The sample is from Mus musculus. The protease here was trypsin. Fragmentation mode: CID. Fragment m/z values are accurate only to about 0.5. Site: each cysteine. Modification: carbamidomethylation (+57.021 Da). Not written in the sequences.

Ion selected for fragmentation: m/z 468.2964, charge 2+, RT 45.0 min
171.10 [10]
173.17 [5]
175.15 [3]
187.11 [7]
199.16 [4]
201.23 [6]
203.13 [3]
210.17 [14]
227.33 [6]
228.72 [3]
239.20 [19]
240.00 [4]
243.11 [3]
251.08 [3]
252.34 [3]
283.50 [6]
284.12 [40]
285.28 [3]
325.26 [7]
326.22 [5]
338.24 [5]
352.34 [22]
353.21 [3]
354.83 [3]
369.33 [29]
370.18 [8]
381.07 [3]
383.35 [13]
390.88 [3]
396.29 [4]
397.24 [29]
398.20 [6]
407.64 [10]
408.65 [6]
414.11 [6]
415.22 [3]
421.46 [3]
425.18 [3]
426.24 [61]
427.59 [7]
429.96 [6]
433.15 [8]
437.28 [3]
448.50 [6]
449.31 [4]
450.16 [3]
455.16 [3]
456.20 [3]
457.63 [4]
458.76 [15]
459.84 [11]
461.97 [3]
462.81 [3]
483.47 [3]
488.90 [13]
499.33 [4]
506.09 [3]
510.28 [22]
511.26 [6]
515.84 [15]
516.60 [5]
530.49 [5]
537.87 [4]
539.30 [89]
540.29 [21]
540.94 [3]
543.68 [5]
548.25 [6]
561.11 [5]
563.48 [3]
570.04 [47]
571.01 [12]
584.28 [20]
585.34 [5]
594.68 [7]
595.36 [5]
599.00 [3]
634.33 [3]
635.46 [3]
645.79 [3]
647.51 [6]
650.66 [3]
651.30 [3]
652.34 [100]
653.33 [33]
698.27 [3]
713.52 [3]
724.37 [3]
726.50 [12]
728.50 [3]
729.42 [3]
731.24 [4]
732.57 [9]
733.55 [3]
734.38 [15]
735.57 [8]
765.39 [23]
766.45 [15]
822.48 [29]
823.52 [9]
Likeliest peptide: IGILITDGK(+6.02) - very strong
Mods: a heavy SILAC label on K9 | Formula: C36[13C]6H76N10O13 | Monoisotopic mass: 934.5795 Da | Share of listed intensity explained: 49% | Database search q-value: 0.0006 | Protein: Collagen alpha-1(XIV) chain (Col14a1, Q80X19) | Residues the ladder does not order: T6-D7, G8-K9
Peaks accounted for: {"y6": 652.34, "y5": 539.30, "y4": 426.24, "b3": 284.12, "y6 isotope": 653.33, "b4": 397.24, "y8": 822.48, "y7 or b8-18": 765.39, "b5": 510.28, "y5 isotope": 540.29, "y2": 210.17, "y7(2+)": 383.35, "b7": 726.50, "b2": 171.10, "y8 isotope": 823.52, "b5 isotope": 511.26, "b4 isotope": 398.20, "y6-18": 634.33}